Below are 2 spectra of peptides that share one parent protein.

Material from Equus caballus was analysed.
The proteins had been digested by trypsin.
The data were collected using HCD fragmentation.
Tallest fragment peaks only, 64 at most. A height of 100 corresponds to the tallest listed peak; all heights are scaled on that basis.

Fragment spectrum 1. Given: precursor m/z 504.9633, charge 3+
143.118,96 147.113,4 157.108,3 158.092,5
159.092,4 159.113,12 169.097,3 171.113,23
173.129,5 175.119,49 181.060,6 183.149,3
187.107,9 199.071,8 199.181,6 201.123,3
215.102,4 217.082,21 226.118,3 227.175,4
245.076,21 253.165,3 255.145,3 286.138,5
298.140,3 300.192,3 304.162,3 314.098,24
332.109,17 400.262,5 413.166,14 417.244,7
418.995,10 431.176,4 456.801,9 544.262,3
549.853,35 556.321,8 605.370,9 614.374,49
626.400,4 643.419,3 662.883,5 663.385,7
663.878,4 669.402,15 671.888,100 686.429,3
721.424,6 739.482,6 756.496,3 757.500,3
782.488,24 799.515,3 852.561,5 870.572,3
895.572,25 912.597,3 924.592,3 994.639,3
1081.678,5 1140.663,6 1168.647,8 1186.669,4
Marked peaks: 175.119 y1, 304.162 y2, 417.244 y3, 686.429 y5, 799.515 y6, 400.262 y6(2+), 912.597 y7, 456.801 y7(2+), 549.853 y9(2+), 614.374 y10(2+), 671.888 y11(2+), 721.424 y12(2+), 171.113 b2, 286.138 b3, 157.108 y1-H2O, 158.092 y1-NH3, 556.321 y4-NH3, 669.402 y5-NH3, 782.488 y6-NH3, 895.572 y7-NH3, 994.639 y8-NH3, 1081.678 y9-NH3, 662.883 y11-H2O(2+), 143.118 a2, 159.113 SV-CO internal, 169.097 SV-H2O internal, 187.107 SV internal, 199.071 ES-H2O internal, 199.181 LL-CO internal, 215.102 VD internal, 217.082 ES internal, 227.175 LL internal, 245.076 DE internal, 300.192 SVL internal, 314.098 DES-H2O internal, 332.109 DES internal, 431.176 VDES internal, 663.385 y11-H2O(2+) 13C
Candidate peptides: {"AVDESVLLLRLER": "99%"}

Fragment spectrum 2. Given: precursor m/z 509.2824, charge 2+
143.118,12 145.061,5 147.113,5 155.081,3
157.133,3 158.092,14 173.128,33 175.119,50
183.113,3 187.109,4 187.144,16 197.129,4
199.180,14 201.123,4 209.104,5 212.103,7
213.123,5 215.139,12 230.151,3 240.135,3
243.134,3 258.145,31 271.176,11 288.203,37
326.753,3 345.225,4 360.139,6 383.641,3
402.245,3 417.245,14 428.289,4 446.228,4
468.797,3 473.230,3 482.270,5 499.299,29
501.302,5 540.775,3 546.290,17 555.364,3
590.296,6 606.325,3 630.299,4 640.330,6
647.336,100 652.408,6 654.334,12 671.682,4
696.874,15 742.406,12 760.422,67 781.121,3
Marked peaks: 175.119 y1, 288.203 y2, 417.245 y3, 546.290 y4, 647.336 y5, 760.422 y6, 145.061 b2, 258.145 b3, 158.092 y1-NH3, 271.176 y2-NH3, 742.406 y6-H2O, 240.135 b3-H2O, 230.151 a3, 187.144 LT-CO internal, 197.129 LT-H2O internal, 215.139 LT internal, 243.134 EI internal, 360.139 TEE internal
Candidate peptides: {"SGLLTEEIR": "99%"}

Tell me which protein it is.
Alpha-2-macroglobulin like 1 (A2ML1, F6YA47).

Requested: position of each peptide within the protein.
AVDESVLLLRLER (594-606), SGLLTEEIR (994-1002).

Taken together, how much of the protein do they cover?
2% of the protein: 22 of 1459 residues.